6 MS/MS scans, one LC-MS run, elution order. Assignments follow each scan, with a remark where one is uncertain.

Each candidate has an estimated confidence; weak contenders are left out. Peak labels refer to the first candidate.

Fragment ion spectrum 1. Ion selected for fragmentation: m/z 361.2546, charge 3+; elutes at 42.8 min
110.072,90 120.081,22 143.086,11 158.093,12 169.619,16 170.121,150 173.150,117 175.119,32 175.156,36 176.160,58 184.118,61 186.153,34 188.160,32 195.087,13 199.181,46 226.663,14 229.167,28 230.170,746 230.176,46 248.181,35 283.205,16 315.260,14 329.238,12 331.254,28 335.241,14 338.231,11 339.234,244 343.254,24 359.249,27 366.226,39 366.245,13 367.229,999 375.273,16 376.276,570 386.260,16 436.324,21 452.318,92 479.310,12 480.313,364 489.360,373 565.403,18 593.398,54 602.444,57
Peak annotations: nothing assigned
Top candidate: not identified
Measured neutral mass: 1080.742 Da

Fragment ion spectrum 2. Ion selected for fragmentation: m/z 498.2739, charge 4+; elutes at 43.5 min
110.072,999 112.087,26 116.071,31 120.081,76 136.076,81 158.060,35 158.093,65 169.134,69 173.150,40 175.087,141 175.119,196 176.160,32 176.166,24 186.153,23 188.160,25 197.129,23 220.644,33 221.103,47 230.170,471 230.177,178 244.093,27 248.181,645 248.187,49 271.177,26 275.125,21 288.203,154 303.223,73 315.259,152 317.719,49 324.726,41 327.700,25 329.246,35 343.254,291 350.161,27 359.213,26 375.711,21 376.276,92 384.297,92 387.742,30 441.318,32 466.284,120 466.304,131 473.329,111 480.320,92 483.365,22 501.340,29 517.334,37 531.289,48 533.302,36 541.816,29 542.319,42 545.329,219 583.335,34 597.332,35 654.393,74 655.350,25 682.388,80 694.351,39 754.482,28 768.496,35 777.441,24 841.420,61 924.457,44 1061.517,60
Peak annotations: nothing assigned
Top candidate: none found
Measured neutral mass: 1989.066 Da

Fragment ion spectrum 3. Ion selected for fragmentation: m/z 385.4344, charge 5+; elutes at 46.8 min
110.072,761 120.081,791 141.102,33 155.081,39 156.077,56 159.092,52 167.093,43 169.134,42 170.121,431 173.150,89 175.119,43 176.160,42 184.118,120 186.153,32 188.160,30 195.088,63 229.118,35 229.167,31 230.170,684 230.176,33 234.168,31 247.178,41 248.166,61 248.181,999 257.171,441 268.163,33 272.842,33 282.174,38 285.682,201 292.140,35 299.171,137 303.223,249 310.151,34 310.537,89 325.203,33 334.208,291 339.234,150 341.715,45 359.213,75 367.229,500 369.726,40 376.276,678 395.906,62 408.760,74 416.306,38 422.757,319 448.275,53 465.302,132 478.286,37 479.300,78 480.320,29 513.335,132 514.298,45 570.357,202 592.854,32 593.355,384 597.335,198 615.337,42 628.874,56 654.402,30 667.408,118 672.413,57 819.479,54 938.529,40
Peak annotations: nothing assigned
Top candidate: unknown
Measured neutral mass: 1922.136 Da

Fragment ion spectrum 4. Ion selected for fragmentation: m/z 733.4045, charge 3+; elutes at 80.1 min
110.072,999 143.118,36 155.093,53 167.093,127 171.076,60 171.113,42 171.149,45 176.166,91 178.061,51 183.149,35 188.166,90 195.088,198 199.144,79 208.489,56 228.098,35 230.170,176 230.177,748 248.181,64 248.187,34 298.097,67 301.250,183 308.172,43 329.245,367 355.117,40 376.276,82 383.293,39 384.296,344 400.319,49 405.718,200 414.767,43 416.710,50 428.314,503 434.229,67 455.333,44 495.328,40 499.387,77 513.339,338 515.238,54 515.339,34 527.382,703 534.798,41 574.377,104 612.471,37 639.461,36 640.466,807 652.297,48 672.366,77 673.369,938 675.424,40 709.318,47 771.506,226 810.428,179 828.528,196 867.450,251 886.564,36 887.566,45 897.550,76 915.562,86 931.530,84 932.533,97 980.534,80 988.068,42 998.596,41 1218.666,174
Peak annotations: nothing assigned
Top candidate: not identified
Measured neutral mass: 2197.192 Da

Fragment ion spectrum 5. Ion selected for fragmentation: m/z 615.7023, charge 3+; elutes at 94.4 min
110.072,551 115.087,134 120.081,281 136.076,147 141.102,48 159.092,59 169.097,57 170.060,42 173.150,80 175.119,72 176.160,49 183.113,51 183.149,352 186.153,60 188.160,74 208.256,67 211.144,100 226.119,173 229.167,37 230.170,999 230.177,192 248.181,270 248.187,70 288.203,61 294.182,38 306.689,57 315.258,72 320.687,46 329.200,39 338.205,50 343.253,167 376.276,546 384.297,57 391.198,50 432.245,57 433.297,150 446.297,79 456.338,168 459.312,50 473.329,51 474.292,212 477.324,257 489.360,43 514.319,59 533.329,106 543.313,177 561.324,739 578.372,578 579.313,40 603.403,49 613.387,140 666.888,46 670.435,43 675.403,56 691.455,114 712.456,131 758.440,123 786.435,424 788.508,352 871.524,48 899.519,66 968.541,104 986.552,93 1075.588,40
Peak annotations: nothing assigned
Top candidate: no confident match
Measured neutral mass: 1844.085 Da

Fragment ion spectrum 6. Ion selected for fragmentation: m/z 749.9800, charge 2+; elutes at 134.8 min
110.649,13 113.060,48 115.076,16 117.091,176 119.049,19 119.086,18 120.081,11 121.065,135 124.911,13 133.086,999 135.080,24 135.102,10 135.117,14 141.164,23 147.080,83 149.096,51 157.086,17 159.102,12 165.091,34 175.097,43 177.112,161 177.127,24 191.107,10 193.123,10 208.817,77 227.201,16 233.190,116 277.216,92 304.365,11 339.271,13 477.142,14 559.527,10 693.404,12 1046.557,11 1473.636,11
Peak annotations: nothing assigned
Top candidate: none found
Measured neutral mass: 1497.945 Da

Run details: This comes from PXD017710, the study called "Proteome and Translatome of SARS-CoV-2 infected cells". The sample was sourced from Homo sapiens. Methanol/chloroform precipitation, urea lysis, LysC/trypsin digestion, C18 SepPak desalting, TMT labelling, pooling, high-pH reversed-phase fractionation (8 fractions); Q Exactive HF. Recorded for this sample: run type: fraction series; material: cells; fraction: 8. Digestion protease: trypsin. Fragmentation: HCD; instrument: Q Exactive HF.